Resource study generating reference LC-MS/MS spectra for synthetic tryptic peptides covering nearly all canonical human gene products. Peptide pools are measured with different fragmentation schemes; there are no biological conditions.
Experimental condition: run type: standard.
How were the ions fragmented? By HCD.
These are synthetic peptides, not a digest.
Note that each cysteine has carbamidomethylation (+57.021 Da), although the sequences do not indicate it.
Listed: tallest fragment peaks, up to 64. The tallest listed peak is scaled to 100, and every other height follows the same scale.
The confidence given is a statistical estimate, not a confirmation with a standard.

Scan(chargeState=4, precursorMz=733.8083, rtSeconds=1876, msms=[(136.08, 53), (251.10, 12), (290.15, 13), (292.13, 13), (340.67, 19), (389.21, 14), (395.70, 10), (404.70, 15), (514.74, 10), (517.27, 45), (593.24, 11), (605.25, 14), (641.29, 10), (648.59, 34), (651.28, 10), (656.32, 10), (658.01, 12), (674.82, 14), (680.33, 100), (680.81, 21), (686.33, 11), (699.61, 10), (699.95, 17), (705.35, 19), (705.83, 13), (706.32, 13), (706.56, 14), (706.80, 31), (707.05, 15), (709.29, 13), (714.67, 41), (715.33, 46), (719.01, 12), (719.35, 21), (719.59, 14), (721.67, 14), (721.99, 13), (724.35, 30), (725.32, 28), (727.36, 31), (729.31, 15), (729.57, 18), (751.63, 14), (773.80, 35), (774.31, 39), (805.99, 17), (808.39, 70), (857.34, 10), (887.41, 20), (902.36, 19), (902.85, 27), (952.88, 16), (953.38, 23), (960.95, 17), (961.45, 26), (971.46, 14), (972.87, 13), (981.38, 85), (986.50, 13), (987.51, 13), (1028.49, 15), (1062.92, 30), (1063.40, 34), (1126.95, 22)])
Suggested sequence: TVKGMPCCWHCEPCTGYQYQVDR, probability 99%
Modified residues: only the fixed ones | Share of listed intensity explained: 50% | Backbone bonds with an ion: 11 of 22 | Measured neutral mass: 2931.204 Da | Order not fixed by the main ion series: T1-M5, P6-C11, P13-C14, D22-R23
Ion assignments:
- 290.15: y2+
- 389.21: y3+
- 680.33: y5+
- 340.67: y5++
- 808.39: y6+
- 404.70: y6++
- 971.46: y7+
- 1028.49: y8+
- 514.74: y8++
- 517.27: b5+
- 709.29: b11++
- 773.80: b12++
- 902.36: b14++
- 952.88: b15++
- 981.38: b16++
- 1062.92: b17++
- 1126.95: b18++
- 751.63: b18+++
- 805.99: b19+++
- 395.70: y6-H2O++
- 972.87: b16-NH3++
- 729.31: parent-H2O++++
- 292.13: YQ internal
- 136.08: Y immonium
- 774.31: b12++ 13C
- 953.38: b15++ 13C